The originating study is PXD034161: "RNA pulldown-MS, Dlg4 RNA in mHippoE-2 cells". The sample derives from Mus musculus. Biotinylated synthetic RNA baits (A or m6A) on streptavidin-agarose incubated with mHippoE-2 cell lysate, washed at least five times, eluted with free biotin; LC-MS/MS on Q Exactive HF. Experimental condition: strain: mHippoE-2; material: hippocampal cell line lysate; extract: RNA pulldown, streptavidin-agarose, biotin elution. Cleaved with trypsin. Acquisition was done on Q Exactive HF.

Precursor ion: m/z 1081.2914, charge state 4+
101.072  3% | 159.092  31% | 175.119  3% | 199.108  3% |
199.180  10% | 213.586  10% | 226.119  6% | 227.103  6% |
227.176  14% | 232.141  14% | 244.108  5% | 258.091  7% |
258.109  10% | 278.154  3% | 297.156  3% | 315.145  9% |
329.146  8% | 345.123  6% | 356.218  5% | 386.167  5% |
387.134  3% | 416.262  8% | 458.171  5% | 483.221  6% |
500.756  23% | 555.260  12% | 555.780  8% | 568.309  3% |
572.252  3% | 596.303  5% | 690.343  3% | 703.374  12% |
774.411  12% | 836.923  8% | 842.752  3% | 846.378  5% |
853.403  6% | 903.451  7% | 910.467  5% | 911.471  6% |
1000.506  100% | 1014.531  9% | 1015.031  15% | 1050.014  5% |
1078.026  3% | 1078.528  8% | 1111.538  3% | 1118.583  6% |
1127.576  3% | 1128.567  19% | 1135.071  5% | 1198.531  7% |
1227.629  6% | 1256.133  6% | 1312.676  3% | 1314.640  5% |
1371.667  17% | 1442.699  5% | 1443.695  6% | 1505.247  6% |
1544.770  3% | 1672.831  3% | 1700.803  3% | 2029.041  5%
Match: LLEPC[Carbamidomethyl]SPIPILTDAHELQPQAEGIQEAGWQPEAGTEALGR (good)
Mods: carbamidomethylation on C5
Calculated monoisotopic mass: 4321.1325 Da
Precursor error: +0.9 ppm
Bonds covered: 15 of 39
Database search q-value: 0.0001
Protein's organism: Mus musculus
Observed mass: 4321.136 Da
Peaks accounted for:
mz,ion
101.072,immonium Q
159.092,immonium W
175.119,y1
199.108,internal EP-CO
199.180,a2
226.119,internal QP
227.103,internal EP
227.176,b2
232.141,y2
244.108,internal GW
258.091,internal PC[Carbamidomethyl]
258.109,internal QE
297.156,internal PQA
315.145,internal WQ
329.146,internal QAE
345.123,internal PC[Carbamidomethyl]S
356.218,b3
386.167,internal QAEG
387.134,internal EPC[Carbamidomethyl]
416.262,y4
483.221,internal PQAEG
500.756,y10++
555.260,internal PC[Carbamidomethyl]SPI
555.780,y11-H2O++
596.303,internal PQAEGI
703.374,y7
774.411,y8
903.451,y9
910.467,b8
911.471,b8 13C
1000.506,y10
1014.531,b18++
1015.031,b18++ 13C
1111.538,y11-NH3
1128.567,y11
1314.640,y12
1371.667,y13
1442.699,y14
1443.695,y14 13C